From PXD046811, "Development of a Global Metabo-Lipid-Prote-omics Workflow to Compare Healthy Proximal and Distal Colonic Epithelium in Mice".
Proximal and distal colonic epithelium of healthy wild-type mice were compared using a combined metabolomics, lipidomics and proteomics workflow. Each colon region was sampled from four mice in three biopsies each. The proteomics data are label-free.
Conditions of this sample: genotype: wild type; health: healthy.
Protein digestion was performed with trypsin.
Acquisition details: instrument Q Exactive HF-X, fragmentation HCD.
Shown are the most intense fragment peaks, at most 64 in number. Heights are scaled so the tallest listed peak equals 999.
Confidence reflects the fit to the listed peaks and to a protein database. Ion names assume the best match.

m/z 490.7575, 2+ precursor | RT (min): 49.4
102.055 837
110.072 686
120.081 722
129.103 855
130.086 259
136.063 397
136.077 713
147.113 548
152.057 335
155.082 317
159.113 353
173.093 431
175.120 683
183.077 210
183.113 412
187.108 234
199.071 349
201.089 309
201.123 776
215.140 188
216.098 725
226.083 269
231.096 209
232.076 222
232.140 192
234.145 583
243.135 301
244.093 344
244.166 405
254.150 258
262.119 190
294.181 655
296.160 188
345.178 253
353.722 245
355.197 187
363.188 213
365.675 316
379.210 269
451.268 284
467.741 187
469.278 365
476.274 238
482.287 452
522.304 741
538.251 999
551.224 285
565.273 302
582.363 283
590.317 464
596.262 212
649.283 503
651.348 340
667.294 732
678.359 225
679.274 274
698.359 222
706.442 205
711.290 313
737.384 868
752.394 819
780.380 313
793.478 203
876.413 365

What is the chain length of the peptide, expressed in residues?
A total of 8 residues.

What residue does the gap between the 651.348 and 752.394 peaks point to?
Observed 101.046, residue mass 101.048, matched to threonine (T).

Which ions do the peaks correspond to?
- 175.120: y1 +R
- 451.268: y3 +YL
- 522.304: y4 +A
- 651.348: y5 +E
- 752.394: y6 +T
- 102.055: a1
- 201.123: a2
- 136.077: imm. Y

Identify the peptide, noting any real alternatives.
EVTEAYLR [0.99]
Another precursor seems to contribute: NEFNLESK [z=2] - y1 147.113, y2 234.145, b2 244.093, y3 363.188, y4 476.274, y5 590.317, y6 737.384